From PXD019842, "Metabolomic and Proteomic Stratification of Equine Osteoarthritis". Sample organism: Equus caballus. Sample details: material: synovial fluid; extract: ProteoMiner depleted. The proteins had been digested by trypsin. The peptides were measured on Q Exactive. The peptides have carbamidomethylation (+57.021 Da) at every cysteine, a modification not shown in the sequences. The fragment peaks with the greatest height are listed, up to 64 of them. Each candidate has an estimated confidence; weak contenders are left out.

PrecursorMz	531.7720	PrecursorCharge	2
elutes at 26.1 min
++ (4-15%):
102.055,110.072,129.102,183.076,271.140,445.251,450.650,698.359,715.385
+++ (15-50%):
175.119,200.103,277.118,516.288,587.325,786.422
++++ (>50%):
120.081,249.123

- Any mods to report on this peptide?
  No, there is none to report.

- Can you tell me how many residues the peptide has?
  10 residues.

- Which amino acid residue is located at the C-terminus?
  Residue: arginine (R).

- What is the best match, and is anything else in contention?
  #1 FEAQAAAQAR (almost certain)

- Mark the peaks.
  [(102.055, "imm(E)"), (120.081, "imm(F)"), (175.119, "y1"), (200.103, "internal-AQ"), (249.123, "a2"), (271.140, "internal-AQA"), (277.118, "b2"), (445.251, "y4"), (516.288, "y5"), (587.325, "y6"), (698.359, "y7-NH3"), (715.385, "y7"), (786.422, "y8")]